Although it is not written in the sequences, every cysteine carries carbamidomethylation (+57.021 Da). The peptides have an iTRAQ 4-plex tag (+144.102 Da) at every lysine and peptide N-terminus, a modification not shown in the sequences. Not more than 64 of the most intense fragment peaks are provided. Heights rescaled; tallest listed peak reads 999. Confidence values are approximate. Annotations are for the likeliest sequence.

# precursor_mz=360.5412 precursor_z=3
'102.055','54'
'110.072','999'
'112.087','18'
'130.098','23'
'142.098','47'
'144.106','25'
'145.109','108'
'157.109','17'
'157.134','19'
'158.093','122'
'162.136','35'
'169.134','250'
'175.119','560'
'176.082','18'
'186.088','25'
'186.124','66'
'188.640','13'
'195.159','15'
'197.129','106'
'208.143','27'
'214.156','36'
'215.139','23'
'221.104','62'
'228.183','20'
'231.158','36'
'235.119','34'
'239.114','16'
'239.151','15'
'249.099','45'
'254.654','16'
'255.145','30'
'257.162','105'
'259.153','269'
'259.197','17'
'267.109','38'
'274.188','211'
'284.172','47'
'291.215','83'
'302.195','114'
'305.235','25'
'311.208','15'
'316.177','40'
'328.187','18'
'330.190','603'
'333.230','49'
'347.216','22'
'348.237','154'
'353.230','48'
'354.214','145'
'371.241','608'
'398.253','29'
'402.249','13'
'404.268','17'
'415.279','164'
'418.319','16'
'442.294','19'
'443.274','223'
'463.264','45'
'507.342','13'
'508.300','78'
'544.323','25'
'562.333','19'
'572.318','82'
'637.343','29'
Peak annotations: Imm-E at 102.055 | Imm-H at 110.072 | Imm-R-NH3 at 112.087 | whole tag at 145.109 | y1-H2O at 157.109 | y1-NH3 at 158.093 | internal-PV-CO at 169.134 | y1 at 175.119 | y3++ at 186.124 | internal-PV at 197.129 | a1 at 231.158 | internal-HP at 235.119 | internal-EH-CO at 239.114 | internal-EH-H2O at 249.099 | y4++ at 254.654 | y2-NH3 at 257.162 | b1 at 259.153 | internal-EH at 267.109 | y2 at 274.188 | a2 at 302.195 | b2 at 330.190 | y3-H2O at 353.230 | y3-NH3 at 354.214 | y3 at 371.241 | a3 at 415.279 | b3 at 443.274 | y4 at 508.300 | a4 at 544.323 | b4 at 572.318 | y5 at 637.343
Peptide: NAIEHPVR (prob. 99%)
PTMs: only the fixed ones | Elemental formula: C44[13C]3H78N15[15N]O13 | Precursor error: +1.2 ppm | Intensity explained: 83% | Backbone bonds with an ion: 7 of 7 | Taxon: Mus musculus | Stretches of unproven order: none

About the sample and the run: Derived from Mus musculus. Sample details: material: sperm; itraq mix: Cmtm4 knockout and wild type. The peptides come from proteins digested with trypsin. The instrument was Q Exactive.